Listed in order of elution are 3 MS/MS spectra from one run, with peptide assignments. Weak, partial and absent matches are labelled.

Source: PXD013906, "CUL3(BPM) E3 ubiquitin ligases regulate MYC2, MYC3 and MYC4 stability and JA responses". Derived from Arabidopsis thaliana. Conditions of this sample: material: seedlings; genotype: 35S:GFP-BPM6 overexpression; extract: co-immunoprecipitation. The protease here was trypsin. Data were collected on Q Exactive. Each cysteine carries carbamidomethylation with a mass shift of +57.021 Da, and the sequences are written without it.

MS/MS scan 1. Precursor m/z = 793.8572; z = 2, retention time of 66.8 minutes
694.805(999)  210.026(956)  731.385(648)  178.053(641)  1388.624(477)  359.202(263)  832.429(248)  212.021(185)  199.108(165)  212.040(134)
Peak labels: 359.202 y3 | 731.385 y6 | 832.429 y7 | 1388.624 y12 | 694.805 y12²⁺ | 199.108 b2
Top hit: PTPNDDDTPFQPSR
Conf.: 0.90
Observed mass: 1585.700 Da

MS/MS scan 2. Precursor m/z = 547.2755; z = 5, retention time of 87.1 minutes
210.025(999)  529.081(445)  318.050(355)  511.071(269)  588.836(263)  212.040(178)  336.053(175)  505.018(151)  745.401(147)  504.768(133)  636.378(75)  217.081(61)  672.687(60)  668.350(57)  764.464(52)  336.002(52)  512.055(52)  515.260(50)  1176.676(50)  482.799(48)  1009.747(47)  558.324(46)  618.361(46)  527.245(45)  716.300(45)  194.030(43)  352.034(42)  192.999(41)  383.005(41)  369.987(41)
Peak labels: 636.378 y5 | 764.464 y6 | 482.799 y8²⁺ | 1176.676 y10 | 588.836 y10²⁺ | 745.401 y13²⁺ | 672.687 y17³⁺ | 716.300 b6
Top hit: DPNM[+15.9949]KNPWDKPTDPDSIKNVYLK as its M+1 isotope
Conf.: 0.75
Competing matches: DP[+15.9949]NMKNPWDKPTDPDSIKNVYLK as its M+1 isotope (confidence 0.05)
Observed mass: 2731.341 Da (M+1 peak)

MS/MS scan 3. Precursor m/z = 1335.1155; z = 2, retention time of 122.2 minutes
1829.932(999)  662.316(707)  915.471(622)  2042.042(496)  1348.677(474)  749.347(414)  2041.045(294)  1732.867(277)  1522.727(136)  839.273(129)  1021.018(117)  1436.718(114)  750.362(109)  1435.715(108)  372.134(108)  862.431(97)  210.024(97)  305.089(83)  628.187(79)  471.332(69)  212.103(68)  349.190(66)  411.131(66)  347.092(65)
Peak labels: 349.190 y3 | 662.316 y6 | 749.347 y7 | 862.431 y8 | 1348.677 y12 | 1435.715 y13 | 1522.727 y14 | 1732.867 y16 | 1829.932 y17 | 915.471 y17²⁺ | 2041.045 y19 | 1021.018 y19²⁺ | 305.089 b3 | 628.187 b5 | 839.273 b7 | 212.103 int. PN | 372.134 int. CPN | 411.131 int. CSY | 1436.718 y13 13C | 2042.042 y19 13C
Top hit: GCSYCPNPPLSSPFELLSPSEAMK as its M+1 isotope
Conf.: 0.90
Observed mass: 2668.216 Da (M+1 peak)